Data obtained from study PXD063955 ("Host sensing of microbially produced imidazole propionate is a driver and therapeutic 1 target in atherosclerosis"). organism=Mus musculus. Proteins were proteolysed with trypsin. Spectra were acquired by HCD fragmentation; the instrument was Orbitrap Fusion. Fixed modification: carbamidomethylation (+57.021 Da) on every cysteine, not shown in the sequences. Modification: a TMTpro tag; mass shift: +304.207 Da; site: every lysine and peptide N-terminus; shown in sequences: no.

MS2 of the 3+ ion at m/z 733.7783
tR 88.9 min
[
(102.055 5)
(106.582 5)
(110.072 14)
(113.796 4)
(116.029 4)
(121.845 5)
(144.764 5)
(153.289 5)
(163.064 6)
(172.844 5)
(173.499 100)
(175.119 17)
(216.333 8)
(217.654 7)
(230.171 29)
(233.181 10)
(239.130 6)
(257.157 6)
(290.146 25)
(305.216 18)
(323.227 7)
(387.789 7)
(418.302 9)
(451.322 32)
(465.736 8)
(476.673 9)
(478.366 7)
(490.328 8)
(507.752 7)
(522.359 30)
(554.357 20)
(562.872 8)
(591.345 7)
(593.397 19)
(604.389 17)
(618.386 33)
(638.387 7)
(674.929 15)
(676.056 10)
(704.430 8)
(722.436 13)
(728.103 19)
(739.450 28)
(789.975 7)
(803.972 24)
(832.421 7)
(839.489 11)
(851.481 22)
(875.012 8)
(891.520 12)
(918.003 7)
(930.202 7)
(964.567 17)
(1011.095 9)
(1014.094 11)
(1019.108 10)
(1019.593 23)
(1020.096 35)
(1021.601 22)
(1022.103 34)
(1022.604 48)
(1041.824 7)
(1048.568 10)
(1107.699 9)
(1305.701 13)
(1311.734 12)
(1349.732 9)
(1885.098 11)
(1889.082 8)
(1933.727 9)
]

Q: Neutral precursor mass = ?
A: 2198.313 Da [(m/z − 1.00728) × 3].

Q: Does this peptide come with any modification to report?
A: Modifications to report: none.

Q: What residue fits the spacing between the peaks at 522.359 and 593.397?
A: Gap 71.038: alanine (A), residue mass 71.037.

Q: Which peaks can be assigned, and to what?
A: 451.322 y1 +K, 522.359 y2 +A, 593.397 y3 +A, 722.436 y4 +E, 851.481 y5 +E, 964.567 y6 +L, 1349.732 y9 +EQQ, 891.520 y10(2+) +K, 418.302 b1 +L, 490.328 b3(2+) +KE, 1107.699 b4 +Q, 554.357 b4(2+), 618.386 b5(2+) +Q, 674.929 b6(2+) +L, 739.450 b7(2+) +E, 803.972 b8(2+) +E, 839.489 b9(2+) +A, 875.012 b10(2+) +A, 217.654 y1-NH3(2+), 704.430 y4-H2O, 728.103 p-NH3(3+), 102.055 imm(E), 305.216 cleaved tag

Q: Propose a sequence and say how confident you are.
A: LKEQQLEEAAK (0.99)

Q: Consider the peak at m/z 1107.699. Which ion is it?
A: Peak at m/z 1107.699, assigned b4: the first 4 residues (LKEQ), charge 1+.